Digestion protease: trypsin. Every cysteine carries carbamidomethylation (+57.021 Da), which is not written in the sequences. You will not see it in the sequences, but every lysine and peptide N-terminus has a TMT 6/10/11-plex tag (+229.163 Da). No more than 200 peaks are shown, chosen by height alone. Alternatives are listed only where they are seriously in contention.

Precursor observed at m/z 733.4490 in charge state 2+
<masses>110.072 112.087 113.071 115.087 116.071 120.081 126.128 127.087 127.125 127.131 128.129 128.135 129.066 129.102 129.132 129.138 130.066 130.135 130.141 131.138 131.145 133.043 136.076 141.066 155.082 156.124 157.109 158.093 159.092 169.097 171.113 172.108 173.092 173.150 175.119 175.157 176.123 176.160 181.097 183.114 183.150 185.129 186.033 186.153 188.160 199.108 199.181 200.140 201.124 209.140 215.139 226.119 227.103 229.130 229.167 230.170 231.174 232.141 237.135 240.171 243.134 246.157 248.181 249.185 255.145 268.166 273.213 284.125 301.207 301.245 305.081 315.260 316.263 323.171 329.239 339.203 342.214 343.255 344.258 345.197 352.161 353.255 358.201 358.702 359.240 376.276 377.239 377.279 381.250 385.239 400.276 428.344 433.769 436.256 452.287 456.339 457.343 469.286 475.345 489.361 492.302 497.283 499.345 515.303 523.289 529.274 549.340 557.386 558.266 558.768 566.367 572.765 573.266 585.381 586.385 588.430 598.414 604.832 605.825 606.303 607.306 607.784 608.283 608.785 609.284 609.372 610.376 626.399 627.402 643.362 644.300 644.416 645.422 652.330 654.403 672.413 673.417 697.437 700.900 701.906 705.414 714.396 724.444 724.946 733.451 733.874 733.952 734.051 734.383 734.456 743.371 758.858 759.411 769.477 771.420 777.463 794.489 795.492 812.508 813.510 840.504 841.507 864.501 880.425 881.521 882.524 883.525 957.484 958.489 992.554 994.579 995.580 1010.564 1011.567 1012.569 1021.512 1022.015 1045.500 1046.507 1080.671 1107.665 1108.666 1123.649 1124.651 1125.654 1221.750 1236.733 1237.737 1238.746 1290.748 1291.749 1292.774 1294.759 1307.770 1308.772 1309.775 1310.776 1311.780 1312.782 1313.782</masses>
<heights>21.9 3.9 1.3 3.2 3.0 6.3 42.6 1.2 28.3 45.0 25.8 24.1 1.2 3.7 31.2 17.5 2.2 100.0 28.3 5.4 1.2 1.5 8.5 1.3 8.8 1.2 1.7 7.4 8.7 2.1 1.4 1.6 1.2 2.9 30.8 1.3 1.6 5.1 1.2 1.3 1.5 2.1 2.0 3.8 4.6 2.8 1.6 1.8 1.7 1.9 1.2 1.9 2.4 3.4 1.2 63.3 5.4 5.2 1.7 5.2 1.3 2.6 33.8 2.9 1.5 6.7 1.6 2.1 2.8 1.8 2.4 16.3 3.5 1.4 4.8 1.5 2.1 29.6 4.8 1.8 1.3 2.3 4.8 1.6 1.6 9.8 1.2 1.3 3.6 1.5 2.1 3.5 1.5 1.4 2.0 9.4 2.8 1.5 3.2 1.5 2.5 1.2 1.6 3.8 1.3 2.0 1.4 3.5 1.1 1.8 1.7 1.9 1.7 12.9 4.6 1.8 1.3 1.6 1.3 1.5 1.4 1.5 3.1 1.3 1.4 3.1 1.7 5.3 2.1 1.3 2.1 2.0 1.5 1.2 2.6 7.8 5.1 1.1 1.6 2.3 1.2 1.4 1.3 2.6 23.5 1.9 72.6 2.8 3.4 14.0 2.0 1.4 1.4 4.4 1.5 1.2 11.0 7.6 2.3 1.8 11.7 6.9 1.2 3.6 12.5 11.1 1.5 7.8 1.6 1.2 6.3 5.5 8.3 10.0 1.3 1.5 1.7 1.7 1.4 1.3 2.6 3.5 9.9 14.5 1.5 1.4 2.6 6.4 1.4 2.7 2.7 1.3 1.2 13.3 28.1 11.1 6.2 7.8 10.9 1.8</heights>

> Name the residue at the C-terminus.
Arginine [R].

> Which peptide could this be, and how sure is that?
LIESPAPGIIAR (0.99)

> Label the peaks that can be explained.
175.119: y1; 246.157: y2; 359.240: y3; 626.399: y6; 697.437: y7; 794.489: y8; 881.521: y9; 1010.564: y10; 1123.649: y11; 343.255: b1; 456.339: b2; 585.381: b3; 672.413: b4; 840.504: b6; 994.579: b8; 1107.665: b9; 157.109: y1-18; 158.093: y1-17; 229.130: y2-17; 342.214: y3-17; 609.372: y6-17; 777.463: y8-17; 864.501: y9-17; 992.554: y10-18; 654.403: b4-18; 315.260: a1; 428.344: a2; 557.386: a3; 644.416: a4; 812.508: a6; 724.444: precursor-18^2; 733.451: precursor^2; 226.119: internal APG; 268.166: internal PGI; 323.171: internal PAPG; 339.203: internal APGI; 381.250: internal PGII; 436.256: internal PAPGI; 452.287: internal PGIIA; 549.340: internal PAPGII; 112.087: imm R-17; 230.170: intact tag; 126.128: reporter; 127.125: reporter; 127.131: reporter; 128.129: reporter; 128.135: reporter; 129.132: reporter; 129.138: reporter; 130.135: reporter; 130.141: reporter; 131.138: reporter; 131.145: reporter; 176.123: y1+i; 231.174: intact tag+i; 316.263: a1+i; 344.258: b1+i; 457.343: b2+i; 586.385: b3+i; 610.376: y6-17+i; 627.402: y6+i; 645.422: a4+i; 673.417: b4+i; 795.492: y8+i; 813.510: a6+i; 841.507: b6+i; 882.524: y9+i; 883.525: y9+2i; 995.580: b8+i; 1011.567: y10+i; 1012.569: y10+2i; 1108.666: b9+i
Further peaks fit a co-eluting peptide: VAVVGGGPAGSCAAETLVK, charge 3, m/z 734.41; its peaks: 376.276: y1; 400.276: b2; 475.345: y2; 499.345: b3; 588.430: y3; 598.414: b4; 769.477: b7